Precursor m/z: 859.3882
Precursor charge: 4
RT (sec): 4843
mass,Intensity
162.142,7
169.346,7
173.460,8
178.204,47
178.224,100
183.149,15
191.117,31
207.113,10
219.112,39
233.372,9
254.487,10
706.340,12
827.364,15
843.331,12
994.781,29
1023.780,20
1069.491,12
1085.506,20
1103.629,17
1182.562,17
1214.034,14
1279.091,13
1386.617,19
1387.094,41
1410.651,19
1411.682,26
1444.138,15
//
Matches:
1. FAFSPLSEEEEEDEQKEPMLK[+114.0429]ESFEGMK (very likely, 90%)
Modified residues: a diglycine remnant of ubiquitin on K21
Calculated monoisotopic mass: 3433.5218 Da
Error: +0.6 ppm
Bonds covered: 9 of 27
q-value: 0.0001
From protein: Transmembrane protein 87A (TMEM87A, Q8NBN3)
Species: Homo sapiens
Observed mass: 3433.524 Da
Order not shown by the fragments: F1-A2, P5-L6, S7-E9, E10-E17, P18-M19, E22-K28
Assignments:
a2+ 191.117
b2+ 219.112
y7+ 827.364
y24+++ 994.781
y25+++ 1023.780
y8+ 1069.491
y9+ 1182.562
y19++ 1214.034
y22++ 1386.617
y11+ 1410.651

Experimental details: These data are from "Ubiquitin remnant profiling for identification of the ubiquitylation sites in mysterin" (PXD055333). The sample was obtained from Homo sapiens. Experimental condition: strain: HEK293T; material: cells; genotype: mysterin RING finger and RZ finger mutant (H4014N/H4509A) overexpression; extract: K-ε-GG ubiquitin remnant peptide enrichment. Proteolysis: trypsin. Acquisition: HCD on Orbitrap Fusion Lumos.